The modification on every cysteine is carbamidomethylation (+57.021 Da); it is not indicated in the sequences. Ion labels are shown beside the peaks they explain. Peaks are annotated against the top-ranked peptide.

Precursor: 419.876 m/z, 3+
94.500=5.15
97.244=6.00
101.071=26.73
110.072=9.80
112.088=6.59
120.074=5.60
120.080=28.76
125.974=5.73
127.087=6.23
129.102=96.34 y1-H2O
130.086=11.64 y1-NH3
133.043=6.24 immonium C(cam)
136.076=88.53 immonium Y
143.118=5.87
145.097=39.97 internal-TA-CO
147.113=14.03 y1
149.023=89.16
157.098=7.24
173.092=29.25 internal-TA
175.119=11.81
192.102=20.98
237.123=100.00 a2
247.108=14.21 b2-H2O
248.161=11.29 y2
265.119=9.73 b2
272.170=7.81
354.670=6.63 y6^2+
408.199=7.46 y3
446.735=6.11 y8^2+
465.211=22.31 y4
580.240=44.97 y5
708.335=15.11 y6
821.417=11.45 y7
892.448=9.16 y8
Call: TYTALKDGCTK
Match probability: 0.99
PTMs: only the fixed ones
Elemental formula: C53H88N14O19S
Share of listed intensity explained: 69%
Cleavages seen: 9 of 10
Precursor neutral mass: 1256.606 Da

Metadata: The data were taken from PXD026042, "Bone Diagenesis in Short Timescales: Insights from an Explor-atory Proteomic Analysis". The biological material was derived from Rattus rattus. Recorded for this sample: material: limb bone; extract: acid-insoluble guanidine hydrochloride extract. Proteolytic enzyme: trypsin. Instrument of acquisition: Q Exactive HF.